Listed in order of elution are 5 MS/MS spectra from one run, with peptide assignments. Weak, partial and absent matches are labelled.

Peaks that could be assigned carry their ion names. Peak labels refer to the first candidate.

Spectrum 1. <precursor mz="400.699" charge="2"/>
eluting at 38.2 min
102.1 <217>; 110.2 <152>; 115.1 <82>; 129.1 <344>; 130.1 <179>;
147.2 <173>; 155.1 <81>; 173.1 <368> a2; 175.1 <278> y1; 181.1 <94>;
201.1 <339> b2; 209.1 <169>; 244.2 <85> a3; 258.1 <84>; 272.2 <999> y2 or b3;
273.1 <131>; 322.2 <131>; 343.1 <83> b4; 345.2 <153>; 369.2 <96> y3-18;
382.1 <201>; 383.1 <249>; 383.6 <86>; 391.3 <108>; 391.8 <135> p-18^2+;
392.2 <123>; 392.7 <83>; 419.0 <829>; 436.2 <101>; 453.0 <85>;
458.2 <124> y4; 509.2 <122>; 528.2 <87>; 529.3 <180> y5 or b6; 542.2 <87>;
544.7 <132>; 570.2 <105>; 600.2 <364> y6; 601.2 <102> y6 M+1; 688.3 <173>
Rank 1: AEAAADPR [likely, 70%]

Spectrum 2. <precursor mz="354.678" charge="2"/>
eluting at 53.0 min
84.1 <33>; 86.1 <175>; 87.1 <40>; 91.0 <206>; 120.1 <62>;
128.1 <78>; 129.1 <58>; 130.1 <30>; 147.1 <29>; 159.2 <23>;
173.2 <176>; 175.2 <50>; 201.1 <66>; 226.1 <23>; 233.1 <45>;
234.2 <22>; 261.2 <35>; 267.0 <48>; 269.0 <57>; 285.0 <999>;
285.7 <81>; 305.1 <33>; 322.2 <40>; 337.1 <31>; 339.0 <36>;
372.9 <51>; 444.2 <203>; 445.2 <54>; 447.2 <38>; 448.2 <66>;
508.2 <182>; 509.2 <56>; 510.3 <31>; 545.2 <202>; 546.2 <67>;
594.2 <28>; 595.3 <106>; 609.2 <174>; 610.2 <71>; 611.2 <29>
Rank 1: unidentified

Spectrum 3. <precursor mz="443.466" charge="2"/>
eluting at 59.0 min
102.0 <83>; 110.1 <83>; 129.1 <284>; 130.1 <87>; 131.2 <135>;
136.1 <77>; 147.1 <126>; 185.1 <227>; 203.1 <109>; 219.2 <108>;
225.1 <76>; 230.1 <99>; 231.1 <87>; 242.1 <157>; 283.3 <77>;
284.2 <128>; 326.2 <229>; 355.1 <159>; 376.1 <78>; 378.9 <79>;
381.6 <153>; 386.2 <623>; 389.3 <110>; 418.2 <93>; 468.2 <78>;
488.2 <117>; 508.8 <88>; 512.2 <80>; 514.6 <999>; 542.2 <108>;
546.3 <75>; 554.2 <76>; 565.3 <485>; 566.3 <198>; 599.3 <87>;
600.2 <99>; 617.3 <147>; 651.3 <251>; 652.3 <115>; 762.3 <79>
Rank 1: no peptide assigned

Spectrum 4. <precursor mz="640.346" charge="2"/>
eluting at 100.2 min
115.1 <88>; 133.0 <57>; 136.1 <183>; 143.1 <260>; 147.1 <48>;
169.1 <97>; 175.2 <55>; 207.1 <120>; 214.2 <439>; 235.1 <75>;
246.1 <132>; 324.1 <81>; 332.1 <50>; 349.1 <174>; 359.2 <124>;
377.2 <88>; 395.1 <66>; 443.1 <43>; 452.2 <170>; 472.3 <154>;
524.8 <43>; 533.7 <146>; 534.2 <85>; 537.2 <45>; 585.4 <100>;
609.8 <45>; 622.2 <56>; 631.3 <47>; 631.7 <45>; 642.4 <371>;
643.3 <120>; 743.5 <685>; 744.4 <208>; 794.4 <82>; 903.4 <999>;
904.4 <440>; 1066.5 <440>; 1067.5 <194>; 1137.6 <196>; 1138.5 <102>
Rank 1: none found

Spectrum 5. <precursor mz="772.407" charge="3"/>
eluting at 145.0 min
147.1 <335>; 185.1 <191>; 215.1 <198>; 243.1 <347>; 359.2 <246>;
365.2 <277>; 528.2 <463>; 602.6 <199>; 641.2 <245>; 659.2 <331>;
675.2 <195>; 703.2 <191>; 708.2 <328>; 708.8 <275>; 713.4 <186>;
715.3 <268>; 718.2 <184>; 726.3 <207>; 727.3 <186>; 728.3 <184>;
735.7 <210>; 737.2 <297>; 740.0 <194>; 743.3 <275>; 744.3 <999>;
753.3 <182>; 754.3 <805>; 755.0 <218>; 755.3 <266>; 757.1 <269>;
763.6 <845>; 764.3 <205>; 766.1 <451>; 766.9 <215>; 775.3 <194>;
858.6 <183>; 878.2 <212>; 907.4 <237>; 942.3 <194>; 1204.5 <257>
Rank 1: no peptide assigned

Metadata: The specimen is from Mus musculus. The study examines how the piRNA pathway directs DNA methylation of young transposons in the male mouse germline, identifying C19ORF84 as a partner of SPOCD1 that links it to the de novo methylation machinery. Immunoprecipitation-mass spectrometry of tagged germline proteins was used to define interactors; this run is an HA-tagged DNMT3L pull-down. The proteins underwent trypsin digestion. Acquisition: HCD on Orbitrap Fusion Lumos. MS2 resolution: low (0.5 m/z tolerance).